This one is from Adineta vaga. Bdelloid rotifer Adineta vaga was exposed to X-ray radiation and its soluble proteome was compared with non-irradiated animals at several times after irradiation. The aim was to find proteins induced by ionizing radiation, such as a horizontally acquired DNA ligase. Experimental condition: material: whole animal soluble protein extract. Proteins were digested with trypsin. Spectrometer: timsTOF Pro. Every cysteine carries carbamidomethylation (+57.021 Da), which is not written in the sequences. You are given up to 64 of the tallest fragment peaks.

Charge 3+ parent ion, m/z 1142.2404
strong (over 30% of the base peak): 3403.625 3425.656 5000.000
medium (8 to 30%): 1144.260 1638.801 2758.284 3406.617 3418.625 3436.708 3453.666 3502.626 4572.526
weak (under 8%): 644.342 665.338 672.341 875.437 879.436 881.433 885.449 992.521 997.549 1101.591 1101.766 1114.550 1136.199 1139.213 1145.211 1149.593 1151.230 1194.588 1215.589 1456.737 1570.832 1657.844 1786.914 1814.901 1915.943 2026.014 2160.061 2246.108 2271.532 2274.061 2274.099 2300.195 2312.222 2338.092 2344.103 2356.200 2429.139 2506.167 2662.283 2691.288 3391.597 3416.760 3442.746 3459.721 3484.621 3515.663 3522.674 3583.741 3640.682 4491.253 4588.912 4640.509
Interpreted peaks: y6+ (665.338) | y8+ (879.436) | y9+ (992.521) | y14+ (1638.801) | b9+ (997.549) | b14+ (1570.832) | b15+ (1657.844) | b16+ (1786.914) | b19+ (2160.061) | b16-NH3++ (885.449)
Possible peptides:
- YHVSGVIQLPYAEISEPFESWIDVQAGFSR, 0.90
Modified residues: none
Monoisotopic mass: 3423.6776 Da
Matched intensity: 9%
Bond coverage: 8 of 29
Measured neutral mass: 3423.699 Da